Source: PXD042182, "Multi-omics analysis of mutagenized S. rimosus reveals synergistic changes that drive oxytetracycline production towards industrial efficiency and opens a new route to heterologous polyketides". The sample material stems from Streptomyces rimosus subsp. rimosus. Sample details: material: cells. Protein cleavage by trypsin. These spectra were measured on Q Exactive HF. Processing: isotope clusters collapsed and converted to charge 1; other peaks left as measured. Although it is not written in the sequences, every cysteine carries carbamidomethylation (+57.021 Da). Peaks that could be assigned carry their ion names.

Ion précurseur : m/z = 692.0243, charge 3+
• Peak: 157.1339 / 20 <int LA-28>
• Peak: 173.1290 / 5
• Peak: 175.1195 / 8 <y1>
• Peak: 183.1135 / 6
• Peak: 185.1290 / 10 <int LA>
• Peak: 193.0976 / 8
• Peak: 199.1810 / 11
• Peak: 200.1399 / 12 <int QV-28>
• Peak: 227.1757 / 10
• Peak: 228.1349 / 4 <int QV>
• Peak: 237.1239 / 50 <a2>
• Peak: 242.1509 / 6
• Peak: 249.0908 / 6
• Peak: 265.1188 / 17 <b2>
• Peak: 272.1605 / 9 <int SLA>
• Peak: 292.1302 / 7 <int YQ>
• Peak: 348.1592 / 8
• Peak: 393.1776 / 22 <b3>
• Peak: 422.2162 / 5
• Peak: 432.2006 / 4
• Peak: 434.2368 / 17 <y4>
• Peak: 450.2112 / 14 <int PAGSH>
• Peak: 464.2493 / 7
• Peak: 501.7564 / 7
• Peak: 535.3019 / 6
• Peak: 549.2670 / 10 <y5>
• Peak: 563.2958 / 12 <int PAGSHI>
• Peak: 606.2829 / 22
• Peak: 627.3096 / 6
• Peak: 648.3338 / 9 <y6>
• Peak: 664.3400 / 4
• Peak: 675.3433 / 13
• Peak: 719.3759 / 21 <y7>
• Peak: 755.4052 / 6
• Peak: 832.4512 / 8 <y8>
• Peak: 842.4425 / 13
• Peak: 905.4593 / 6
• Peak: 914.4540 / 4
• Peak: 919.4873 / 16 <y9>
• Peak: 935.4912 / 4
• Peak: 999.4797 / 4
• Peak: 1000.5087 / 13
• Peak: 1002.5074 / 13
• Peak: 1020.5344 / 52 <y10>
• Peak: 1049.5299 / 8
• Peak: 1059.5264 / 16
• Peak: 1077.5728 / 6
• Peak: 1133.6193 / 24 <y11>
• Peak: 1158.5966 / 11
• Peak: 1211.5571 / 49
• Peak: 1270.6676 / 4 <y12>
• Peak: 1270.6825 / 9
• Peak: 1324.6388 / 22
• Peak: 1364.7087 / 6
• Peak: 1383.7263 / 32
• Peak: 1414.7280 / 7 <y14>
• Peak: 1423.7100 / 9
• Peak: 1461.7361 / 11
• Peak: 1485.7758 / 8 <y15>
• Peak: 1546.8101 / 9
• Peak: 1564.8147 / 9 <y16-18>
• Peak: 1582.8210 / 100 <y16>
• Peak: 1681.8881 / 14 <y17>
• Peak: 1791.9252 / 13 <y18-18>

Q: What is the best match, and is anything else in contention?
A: TYQVPAGSHITSLAVDTTGR
Confidence: 0.99
Other contenders: none

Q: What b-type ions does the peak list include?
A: b2 and b3.

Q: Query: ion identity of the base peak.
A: m/z 1582.8210 is due to y16, that is, the last 16 residues (PAGSHITSLAVDTTGR), charge 1+.

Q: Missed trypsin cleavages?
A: Zero missed sites.

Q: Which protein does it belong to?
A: Tricorn protease homolog (SRIMR7_24265, A0ABY3Z4S8), residues 311 to 330.